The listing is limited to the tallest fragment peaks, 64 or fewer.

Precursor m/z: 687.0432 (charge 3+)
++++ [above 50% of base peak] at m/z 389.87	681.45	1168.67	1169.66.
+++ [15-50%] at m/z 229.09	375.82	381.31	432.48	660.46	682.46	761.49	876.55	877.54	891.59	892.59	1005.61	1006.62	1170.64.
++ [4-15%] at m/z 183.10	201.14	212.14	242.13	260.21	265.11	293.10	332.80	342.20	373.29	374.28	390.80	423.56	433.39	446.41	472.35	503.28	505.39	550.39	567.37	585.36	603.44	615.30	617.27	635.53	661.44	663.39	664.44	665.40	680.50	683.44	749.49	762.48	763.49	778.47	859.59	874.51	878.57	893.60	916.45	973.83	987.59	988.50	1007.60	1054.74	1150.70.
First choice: LDLKPNPLYEDTGMVLLK - near certain
Theoretical neutral mass: 2058.1071 Da | Cleavages seen: 15 of 17 | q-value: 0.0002 | Taxon: Ruminiclostridium cellulolyticum
Fragment matches:
201.14 → a2+
212.14 → b2-NH3+
229.09 → b2+
260.21 → y2+
342.20 → b3+
373.29 → y3+
381.31 → y7++
389.87 → b7++
446.41 → b8++
472.35 → y4+
503.28 → y9++
550.39 → b5-NH3+
567.37 → b5+
603.44 → y5+
660.46 → y6+
661.44 → y6+ isotope
663.39 → b6-H2O+
664.44 → b6-NH3+
681.45 → b6+
682.46 → b6+ isotope
761.49 → y7+
762.48 → y7+ isotope
778.47 → b7+
874.51 → b8-NH3+
876.55 → y8+
877.54 → y8+ isotope
891.59 → b8+
892.59 → b8+ isotope
973.83 → y17++
987.59 → y9-H2O+
988.50 → y9-H2O+ isotope
1005.61 → y9+
1006.62 → y9+ isotope
1054.74 → b9+
1150.70 → y10-H2O+
1168.67 → y10+
1169.66 → y10+ isotope

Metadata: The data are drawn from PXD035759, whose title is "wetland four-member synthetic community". Conditions of this sample: organism: Ruminiclostridium cellulolyticum + Desulfovibrio vulgaris + Methanospirillum hungatei + Methanosaeta concilii; strain: H10 + Hildenborough + JF-1 + GP6; material: cells (quad-culture cell pellet); medium: modified VM medium with 10 g/L cellulose. Peptides were produced with trypsin as the protease. Spectra were acquired by HCD fragmentation; the instrument was LTQ Orbitrap Elite. Low-resolution MS/MS; allow 0.5 m/z on fragment masses.